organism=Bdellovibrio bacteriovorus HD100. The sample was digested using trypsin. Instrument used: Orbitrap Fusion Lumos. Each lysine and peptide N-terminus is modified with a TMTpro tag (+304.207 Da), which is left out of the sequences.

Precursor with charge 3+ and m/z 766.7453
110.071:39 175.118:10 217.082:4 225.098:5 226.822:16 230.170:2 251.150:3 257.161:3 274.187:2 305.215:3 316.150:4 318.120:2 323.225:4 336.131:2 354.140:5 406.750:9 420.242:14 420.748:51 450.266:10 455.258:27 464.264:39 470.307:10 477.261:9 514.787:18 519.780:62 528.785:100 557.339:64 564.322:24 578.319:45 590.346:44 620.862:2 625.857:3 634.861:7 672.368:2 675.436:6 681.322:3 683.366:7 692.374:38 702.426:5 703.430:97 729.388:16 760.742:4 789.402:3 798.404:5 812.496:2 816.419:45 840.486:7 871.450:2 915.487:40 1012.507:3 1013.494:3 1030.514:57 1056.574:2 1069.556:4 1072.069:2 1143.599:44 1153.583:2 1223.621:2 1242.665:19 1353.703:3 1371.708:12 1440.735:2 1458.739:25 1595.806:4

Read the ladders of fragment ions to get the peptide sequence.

The precursor ion (m/z 766.7453, charge 3+) has a neutral mass of 2297.214 Da.

y ladder (C-terminus first), start = water + proton (19.018):
y1 175.118: +156.100 = R
y2 274.187: +99.069 = V
y4 470.307: +196.120 = maybe P + V; order not shown
y5 557.339: +87.032 = S
y6 672.368: +115.029 = D
y7 729.388: +57.020 = G
y8 816.419: +87.031 = S
y9 915.487: +99.068 = V
y10 1030.514: +115.027 = D
y11 1143.599: +113.085 = L/I
y12 1242.665: +99.066 = V
y13 1371.708: +129.043 = E
y14 1458.739: +87.031 = S
y15 1595.806: +137.067 = H
Remainder from the last y ion to MH+: 702.42 = a stretch of undetermined residues

b ions in order from the N-terminus, measured from a proton (1.007):
b1 420.242: +419.235 = D with the terminal +304.21
b2 477.261: +57.019 = G
b3 590.346: +113.085 = L/I
b4 703.430: +113.084 = L/I
b5 840.486: +137.056 = H

Result: DGLLHSEVLDVSGDS[gap 196.120]VR, incomplete where a mass is shown. Each L may be isoleucine.

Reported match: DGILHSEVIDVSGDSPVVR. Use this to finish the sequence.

- PV: calculated 196.121, observed 196.120
Its calculated mass is 2297.219 Da, and the precursor gives 2297.214.

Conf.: 0.99
Annotation: 110.071: immonium H, 175.118: y1, 217.082: internal SE, 225.098: internal HS, 251.150: internal LH, 257.161: y2-NH3, 274.187: y2, 305.215: cleaved tag, 316.150: internal SEV, 336.131: internal HSE-H2O, 354.140: internal HSE, 420.242: b1, 420.748: b5(2+), 455.258: b6-H2O(2+), 464.264: b6(2+), 470.307: y4, 477.261: b2, 519.780: b7-H2O(2+), 528.785: b7(2+), 557.339: y5, 578.319: b8(2+), 590.346: b3, 625.857: b9-H2O(2+), 634.861: b9(2+), 672.368: y6, 675.436: a4, 683.366: b10-H2O(2+), 692.374: b10(2+), 703.430: b4, 729.388: y7, 760.742: precursor-H2O(3+), 789.402: y15-H2O(2+), 798.404: y15(2+), 812.496: a5, 816.419: y8, 840.486: b5, 871.450: b14(2+), 915.487: y9, 1012.507: y10-H2O, 1013.494: y10-NH3, 1030.514: y10, 1143.599: y11, 1242.665: y12, 1353.703: y13-H2O, 1371.708: y13, 1440.735: y14-H2O, 1458.739: y14, 1595.806: y15